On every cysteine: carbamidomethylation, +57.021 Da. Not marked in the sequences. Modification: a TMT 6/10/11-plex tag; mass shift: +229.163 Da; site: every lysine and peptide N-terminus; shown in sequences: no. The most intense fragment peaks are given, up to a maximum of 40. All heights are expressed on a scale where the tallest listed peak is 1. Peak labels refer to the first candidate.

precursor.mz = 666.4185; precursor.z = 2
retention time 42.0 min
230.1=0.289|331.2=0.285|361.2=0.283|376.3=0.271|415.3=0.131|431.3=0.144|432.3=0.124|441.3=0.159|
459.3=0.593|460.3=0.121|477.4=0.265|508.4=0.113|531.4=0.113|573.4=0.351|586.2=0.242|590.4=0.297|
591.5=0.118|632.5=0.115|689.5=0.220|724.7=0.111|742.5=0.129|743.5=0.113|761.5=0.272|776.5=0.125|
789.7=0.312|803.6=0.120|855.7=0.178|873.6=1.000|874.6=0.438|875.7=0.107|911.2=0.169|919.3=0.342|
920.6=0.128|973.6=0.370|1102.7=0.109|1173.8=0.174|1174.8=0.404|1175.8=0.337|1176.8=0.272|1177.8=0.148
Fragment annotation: b1+ = 331.2 | y1+ = 376.3 | a2+ = 431.3 | b2-H2O+ = 441.3 | b2+ = 459.3 | y2+ = 477.4 | y3-NH3+ = 573.4 | y3+ = 590.4 | y3+ iso1 = 591.5 | y4+ = 689.5 | b5+ = 742.5 | y5+ = 776.5 | b6+ = 855.7 | y6+ = 873.6 | y6+ iso1 = 874.6
Suggested sequence: TQPSVLTK - firm
Mods: only the fixed ones
Formula: C54[13C]8H108N12[15N]2O17
Precursor error: -0.1 ppm
Matched intensity: 48%
Bond coverage: 7 of 7
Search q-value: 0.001
Source protein: 2-oxoglutarate dehydrogenase, mitochondrial (PECAL_3P28870, A0A8J2WZW8)
Protein positions: 520-527
Neutral mass: 1330.822 Da

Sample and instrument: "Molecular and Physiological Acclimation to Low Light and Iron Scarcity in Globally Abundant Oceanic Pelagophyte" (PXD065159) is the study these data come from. The biological material was derived from Pelagomonas calceolata. The sample: strain: CCMP1756; material: cells; medium: Aquil synthetic seawater; mixed conditions: iron replete, deplete and resupply at high and low light, day and night, plus pooled reference; fraction: 3. The peptides result from digestion with trypsin. Instrument: LTQ Orbitrap Velos (fragmentation by CID). Fragment m/z values are accurate only to about 0.5.